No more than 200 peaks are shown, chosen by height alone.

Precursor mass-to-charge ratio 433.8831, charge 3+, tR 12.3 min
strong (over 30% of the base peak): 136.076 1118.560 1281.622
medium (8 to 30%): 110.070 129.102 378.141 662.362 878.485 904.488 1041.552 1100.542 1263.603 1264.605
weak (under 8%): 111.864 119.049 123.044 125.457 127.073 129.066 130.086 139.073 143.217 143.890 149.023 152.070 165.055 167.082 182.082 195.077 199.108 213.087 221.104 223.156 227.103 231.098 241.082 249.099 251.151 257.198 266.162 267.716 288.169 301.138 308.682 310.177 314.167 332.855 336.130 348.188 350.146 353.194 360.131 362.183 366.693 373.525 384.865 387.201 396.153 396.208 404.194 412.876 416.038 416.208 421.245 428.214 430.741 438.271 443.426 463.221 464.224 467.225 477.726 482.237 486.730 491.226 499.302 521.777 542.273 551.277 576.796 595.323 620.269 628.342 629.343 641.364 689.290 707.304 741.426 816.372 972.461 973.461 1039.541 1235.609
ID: EEHLESHKKY
Probability: 99%
Modified residues: none
Formula: C57H86N16O19
Error: +1.5 ppm
Cleavages seen: 8 of 9
Taxon: Homo sapiens
Precursor neutral mass: 1298.627 Da
Peaks accounted for: 136.076 is imm. Y, 1118.560 is b9, 1041.552 is y8, 110.070 is imm. H, 378.141 is b3-H2O, 662.362 is y5, 904.488 is y7, 1100.542 is b9-H2O, 491.226 is b4-H2O, 182.082 is y1, 231.098 is a2, 972.461 is b8-H2O, 257.198 is int KK, 620.269 is b5-H2O, 387.201 is y6-H2O++, 310.177 is y2, 266.162 is int HK, 438.271 is y3, 486.730 is b8-H2O++, 707.304 is b6-H2O, 288.169 is y4++, 251.151 is int HL, 396.153 is b3, 241.082 is b2-H2O, 353.194 is int SHK, 223.156 is int HL-CO, 467.225 is int HLES, 396.208 is y6++, 551.277 is b9-NH3++, 482.237 is int ESHK, 576.796 is y9-H2O++, 421.245 is y3-NH3, 973.461 is b8-H2O isotope

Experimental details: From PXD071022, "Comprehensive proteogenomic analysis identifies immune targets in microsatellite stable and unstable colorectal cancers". Sample from Homo sapiens. Sample conditions: material: primary tumor tissue (rectum); clinical group: rectum adenocarcinoma; extract: HLA class I peptides (W6/32 immunoprecipitation). The spectra come from peptides that were not subjected to protease digestion. For these measurements the instrument was Orbitrap Ascend.